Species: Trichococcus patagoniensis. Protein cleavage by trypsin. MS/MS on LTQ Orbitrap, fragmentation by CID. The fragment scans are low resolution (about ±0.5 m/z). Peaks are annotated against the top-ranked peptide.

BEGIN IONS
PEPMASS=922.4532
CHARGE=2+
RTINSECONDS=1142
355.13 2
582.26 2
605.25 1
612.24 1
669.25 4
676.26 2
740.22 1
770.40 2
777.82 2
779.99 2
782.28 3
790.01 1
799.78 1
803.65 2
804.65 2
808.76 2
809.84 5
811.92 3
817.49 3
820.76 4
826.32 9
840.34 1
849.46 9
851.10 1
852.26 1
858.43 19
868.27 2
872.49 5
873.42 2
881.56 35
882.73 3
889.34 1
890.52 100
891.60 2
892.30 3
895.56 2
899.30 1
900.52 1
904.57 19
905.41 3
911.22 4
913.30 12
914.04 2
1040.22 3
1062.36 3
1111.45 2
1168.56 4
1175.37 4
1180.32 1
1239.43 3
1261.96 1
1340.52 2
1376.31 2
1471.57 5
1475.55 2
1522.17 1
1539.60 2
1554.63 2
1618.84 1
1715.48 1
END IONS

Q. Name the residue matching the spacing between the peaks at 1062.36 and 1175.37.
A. A difference of 113.01 is observed; it matches leucine or isoleucine (L/I), residue mass 113.08.

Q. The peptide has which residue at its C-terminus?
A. Lysine, i.e. K.

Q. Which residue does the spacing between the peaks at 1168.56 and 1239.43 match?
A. Here the gap is 70.87, a match for alanine (A) with its residue mass of 71.04.

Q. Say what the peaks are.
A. [(669.25, "y6"), (782.28, "y7 +I"), (911.22, "y8 +E"), (1040.22, "y9 +E"), (1168.56, "y10 +K"), (1239.43, "y11 +A"), (1340.52, "y12 +T"), (1471.57, "y13 +M"), (809.84, "y14^2 +M[+15.9949]"), (858.43, "y15^2 +P"), (1062.36, "b9"), (1175.37, "b10 +I"), (820.76, "b14^2"), (849.46, "b15^2 or y15-H2O^2"), (913.30, "precursor-H2O^2")]

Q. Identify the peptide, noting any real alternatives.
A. KPM[+15.9949]MTAKEEISNYTGK
ID confidence: probable, 90%
Other possibilities: KPMM[+15.9949]TAKEEISNYTGK [outside chance, 10%]
The site of the modification is ambiguous.